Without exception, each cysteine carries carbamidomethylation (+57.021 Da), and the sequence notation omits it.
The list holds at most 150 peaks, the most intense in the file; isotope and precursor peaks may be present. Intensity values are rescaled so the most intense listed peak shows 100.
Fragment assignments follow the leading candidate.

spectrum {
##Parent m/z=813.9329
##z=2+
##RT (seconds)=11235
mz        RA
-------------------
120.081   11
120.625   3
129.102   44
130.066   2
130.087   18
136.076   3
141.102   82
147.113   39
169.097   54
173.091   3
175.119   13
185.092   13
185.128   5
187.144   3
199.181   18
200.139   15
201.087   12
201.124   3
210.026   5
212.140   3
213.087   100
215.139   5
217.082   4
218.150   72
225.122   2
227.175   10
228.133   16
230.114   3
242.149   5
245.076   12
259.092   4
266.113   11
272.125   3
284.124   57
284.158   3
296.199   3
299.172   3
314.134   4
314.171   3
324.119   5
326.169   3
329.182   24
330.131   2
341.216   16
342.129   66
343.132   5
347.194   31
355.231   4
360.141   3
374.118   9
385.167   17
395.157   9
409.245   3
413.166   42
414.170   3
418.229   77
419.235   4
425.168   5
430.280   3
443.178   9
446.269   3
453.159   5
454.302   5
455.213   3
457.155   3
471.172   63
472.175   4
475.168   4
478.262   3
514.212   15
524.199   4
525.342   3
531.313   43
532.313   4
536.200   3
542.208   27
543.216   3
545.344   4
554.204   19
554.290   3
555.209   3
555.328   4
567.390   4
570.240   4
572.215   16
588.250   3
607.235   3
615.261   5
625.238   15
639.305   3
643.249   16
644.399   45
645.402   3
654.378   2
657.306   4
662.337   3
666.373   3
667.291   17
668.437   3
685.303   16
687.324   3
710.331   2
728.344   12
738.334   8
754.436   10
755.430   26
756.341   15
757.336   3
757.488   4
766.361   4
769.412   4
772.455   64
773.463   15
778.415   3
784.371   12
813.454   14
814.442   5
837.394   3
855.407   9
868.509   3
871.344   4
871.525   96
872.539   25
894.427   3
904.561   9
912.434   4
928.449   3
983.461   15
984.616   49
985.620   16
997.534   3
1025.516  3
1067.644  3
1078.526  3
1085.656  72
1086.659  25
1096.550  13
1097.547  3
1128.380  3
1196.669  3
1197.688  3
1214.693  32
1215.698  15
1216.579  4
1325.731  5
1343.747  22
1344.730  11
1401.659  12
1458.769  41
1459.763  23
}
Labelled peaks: y1 at 147.113, y2 at 218.150, y3 at 347.194, y4 at 418.229, y5 at 531.313, y6 at 644.399, y7 at 772.455, y8 at 871.525, y9 at 984.616, y10 at 1085.656, y11 at 1214.693, y12 at 1343.747, y13 at 1458.769, y14(2+) at 778.415, b2 at 169.097, b3 at 284.124, b4 at 413.166, b5 at 542.208, b7 at 756.341, b8 at 855.407, b9 at 983.461, b10 at 1096.550, y1-H2O at 129.102, y1-NH3 at 130.087, y2-H2O at 200.139, y2-NH3 at 201.124, y3-H2O at 329.182, y7-NH3 at 755.430, y10-H2O at 1067.644, y12-H2O at 1325.731, y14-H2O(2+) at 769.412, b3-H2O at 266.113, b4-H2O at 395.157, b5-H2O at 524.199, b7-H2O at 738.334, b8-H2O at 837.394, a2 at 141.102, a5 at 514.212, a7 at 728.344, internal AE-CO at 173.091, internal PD-CO at 185.092, internal LA at 185.128, internal TL-CO at 187.144, internal LL-CO at 199.181, internal AE at 201.087, internal PD at 213.087, internal TL at 215.139, internal DE-CO at 217.082, internal LL at 227.175, internal VQ at 228.133, internal QL at 242.149, internal DE at 245.076, internal EE at 259.092, internal AEA at 272.125, internal LAE at 314.171, internal PDE-H2O at 324.119, internal LVQ at 341.216, internal PDE at 342.129, internal QLL at 355.231, internal EET at 360.141, internal DEE at 374.118, internal LVQL at 454.302, internal PDEE at 471.172, internal DEET at 475.168, internal PDEETL at 685.303, internal PDE M+1 at 343.132, b4 M+1 at 414.170, y4 M+1 at 419.235, internal PDEE M+1 at 472.175, y5 M+1 at 532.313, b5 M+1 at 543.216, y6 M+1 at 645.402, y7 M+1 at 773.463, y9 M+1 at 985.620, y10 M+1 at 1086.659, b10 M+1 at 1097.547, y11 M+1 at 1215.698, y13 M+1 at 1459.763
Candidate sequences:
1. APDEETLVQLLAEAK | 0.99
Mods: none
Calculated monoisotopic mass: 1625.8512 Da
Error: +0.0 ppm
Matched intensity: 81%
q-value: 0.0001
Species: Taeniopygia guttata
Order taken from the database: none

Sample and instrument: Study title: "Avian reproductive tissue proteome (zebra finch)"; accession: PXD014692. Sample source (organism): Taeniopygia guttata. The sample: run type: fraction series; extract: RIPA buffer protein extract, SDS-PAGE in-gel tryptic digest. The peptides result from digestion with trypsin. Spectra from Q Exactive, fragmentation method HCD.